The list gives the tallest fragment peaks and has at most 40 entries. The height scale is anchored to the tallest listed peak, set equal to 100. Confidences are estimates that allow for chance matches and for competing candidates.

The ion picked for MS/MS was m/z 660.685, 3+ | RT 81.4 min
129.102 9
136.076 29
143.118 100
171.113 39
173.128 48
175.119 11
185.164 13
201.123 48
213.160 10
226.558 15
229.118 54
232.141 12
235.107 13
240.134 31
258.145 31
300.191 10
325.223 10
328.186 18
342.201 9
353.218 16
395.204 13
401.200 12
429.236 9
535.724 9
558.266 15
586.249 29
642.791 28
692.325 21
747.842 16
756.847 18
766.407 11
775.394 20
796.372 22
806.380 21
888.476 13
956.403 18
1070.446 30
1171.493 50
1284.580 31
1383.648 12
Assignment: FKQPDLSYIINSANEIK - 0.60 or anything else - 0.40
Neutral mass: 1979.033 Da
Annotation: 775.394 y7; 888.476 y8; 129.102 y1-H2O; 136.076 imm Y
Probably co-isolated: GISIVEVLTNC(cam)HTYYGR, 3+, precursor 661.33. Ions: 171.113 b2; 175.119 y1; 232.141 y2; 258.145 b3; 395.204 y3; 558.266 y4; 796.372 y6; 956.403 y7; 1070.446 y8; 1171.493 y9; 1284.580 y10; 1383.648 y11

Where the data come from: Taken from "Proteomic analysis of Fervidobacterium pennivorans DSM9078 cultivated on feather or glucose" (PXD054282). Species of origin: Fervidobacterium pennivorans DSM 9078. Recorded for this sample: strain: DSM 9078; genome: CP003260. The proteins had been digested by trypsin. The instrument was Orbitrap Exploris 480.